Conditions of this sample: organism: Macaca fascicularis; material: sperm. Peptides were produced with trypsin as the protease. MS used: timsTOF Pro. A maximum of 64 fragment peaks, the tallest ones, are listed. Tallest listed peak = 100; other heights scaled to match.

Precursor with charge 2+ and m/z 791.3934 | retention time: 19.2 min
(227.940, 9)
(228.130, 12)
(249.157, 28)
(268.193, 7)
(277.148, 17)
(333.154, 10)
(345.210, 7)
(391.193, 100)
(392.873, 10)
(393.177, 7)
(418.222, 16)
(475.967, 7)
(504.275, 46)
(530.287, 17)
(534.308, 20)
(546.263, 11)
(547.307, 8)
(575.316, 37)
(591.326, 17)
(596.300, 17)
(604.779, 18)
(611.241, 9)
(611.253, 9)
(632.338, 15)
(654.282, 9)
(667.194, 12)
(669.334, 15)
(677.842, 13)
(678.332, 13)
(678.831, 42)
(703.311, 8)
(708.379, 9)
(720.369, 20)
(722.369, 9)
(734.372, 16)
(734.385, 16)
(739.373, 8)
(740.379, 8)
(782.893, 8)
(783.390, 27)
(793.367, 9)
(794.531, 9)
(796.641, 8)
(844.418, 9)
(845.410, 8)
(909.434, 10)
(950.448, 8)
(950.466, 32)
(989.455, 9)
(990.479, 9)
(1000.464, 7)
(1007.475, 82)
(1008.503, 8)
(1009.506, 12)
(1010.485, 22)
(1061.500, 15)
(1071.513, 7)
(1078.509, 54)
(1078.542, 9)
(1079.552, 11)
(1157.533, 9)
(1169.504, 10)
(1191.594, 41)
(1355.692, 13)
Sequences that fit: {"NIYLAGTEEGHIHK": 0.99}
Formula: C70H108N20O22 | Calculated mass: 1580.7947 Da | Intensity explained: 51% | Bonds covered: 9 of 13 | Specificity: one end was not made by the enzyme
Peak assignments: [(228.13, "b2"), (391.19, "b3"), (504.28, "b4"), (534.31, "y4"), (575.32, "b5"), (591.33, "y5"), (596.30, "y11++"), (632.34, "b6"), (669.33, "y12-NH3++"), (677.84, "y12++"), (720.37, "y6"), (734.39, "y13++"), (782.89, "prec-NH3++"), (844.42, "b8-H2O"), (845.41, "b8-NH3"), (950.47, "y8"), (989.46, "y9-H2O"), (990.48, "y9-NH3"), (1007.48, "y9"), (1061.50, "y10-NH3"), (1078.54, "y10"), (1079.55, "y10 isotope"), (1191.59, "y11")]